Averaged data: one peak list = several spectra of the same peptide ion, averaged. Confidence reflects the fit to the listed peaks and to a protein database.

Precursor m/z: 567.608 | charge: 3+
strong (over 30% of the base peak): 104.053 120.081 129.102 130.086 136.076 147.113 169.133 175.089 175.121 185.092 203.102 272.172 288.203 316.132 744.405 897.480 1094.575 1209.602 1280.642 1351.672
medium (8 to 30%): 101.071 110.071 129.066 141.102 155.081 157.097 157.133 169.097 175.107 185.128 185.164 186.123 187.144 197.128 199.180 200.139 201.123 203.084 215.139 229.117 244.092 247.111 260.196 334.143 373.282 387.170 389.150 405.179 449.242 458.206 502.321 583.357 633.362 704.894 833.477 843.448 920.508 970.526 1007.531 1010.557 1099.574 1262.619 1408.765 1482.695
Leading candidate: TTM[Oxidation]AADSSSTVMELLK [likely]; TTMAADSSSTVM[Oxidation]ELLK [unlikely]
What each peak is (first sequence): 104.053 (imm. M), 129.102 (y1-H2O), 130.086 (y1-NH3), 147.113 (y1), 175.107 (a2), 185.092 (b2-H2O), 187.144 (y3^2), 203.102 (b2), 260.196 (y2), 373.282 (y3), 502.321 (y4), 633.362 (y5), 833.477 (y7), 920.508 (y8), 1007.531 (y9), 1094.575 (y10), 1209.602 (y11), 1262.619 (y12-H2O), 1280.642 (y12), 1351.672 (y13)

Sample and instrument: This sample is of Escherichia coli origin. Which fragmentation method? HCD.